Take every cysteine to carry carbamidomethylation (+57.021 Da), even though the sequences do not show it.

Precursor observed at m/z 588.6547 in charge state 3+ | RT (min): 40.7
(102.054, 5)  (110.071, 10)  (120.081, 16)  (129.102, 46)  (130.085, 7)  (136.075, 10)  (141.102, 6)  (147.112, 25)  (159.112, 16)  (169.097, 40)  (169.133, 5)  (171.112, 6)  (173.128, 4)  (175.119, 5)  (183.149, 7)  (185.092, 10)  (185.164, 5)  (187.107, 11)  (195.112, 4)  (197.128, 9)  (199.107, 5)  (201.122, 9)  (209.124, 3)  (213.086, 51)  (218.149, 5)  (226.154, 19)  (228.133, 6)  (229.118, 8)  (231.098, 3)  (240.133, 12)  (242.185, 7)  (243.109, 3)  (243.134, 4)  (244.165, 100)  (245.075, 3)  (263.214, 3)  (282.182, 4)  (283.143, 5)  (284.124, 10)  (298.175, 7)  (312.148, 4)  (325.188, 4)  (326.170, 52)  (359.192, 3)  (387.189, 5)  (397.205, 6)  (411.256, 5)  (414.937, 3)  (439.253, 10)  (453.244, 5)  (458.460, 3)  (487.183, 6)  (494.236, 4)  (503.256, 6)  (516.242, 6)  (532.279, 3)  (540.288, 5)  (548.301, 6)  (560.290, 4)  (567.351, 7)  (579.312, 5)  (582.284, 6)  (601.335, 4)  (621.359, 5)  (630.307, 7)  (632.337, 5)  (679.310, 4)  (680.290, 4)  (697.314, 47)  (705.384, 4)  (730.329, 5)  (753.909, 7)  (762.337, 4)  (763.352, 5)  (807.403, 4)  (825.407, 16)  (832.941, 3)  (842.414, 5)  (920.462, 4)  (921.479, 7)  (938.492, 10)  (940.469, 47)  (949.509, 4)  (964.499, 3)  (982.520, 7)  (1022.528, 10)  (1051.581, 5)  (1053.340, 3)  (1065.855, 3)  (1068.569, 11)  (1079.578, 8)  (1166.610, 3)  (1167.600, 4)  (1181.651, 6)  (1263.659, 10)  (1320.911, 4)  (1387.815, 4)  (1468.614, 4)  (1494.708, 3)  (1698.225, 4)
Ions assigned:
147.11 y1+ +K
244.17 y2+ +P
359.19 y3+ +D
730.33 y6+ +NQE
940.47 y8+ +PL
1068.57 y9+ +K
1181.65 y10+ +L
705.38 y12++ +DI
753.91 y13++ +P
832.94 y15++ +SA
187.11 b2+ +VS
129.10 y1-H2O+
130.09 y1-NH3+
226.15 y2-H2O+
825.41 y7-H2O+
169.10 b2-H2O+
240.13 b3-H2O+
159.11 a2+
284.12 int APD
325.19 int PLN
326.17 int PDI
397.21 int APDI
439.25 int PDIL
453.24 int PLNQ
567.35 int PDILK
582.28 int PLNQE
697.31 int PLNQED
102.05 Imm-E
Assignment: VSAPDILKPLNQEDPK
Match probability: 0.99
Modifications: none; Calculated mass: 1762.9465 Da; Error: -2.4 ppm; Bond coverage: 11 of 15; Order not shown by the fragments: D5-I6, P9-L10, N11-E13

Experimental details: Conditions of this sample: run type: standard. Peptide fragmentation: HCD. These are synthetic peptides, not a digest.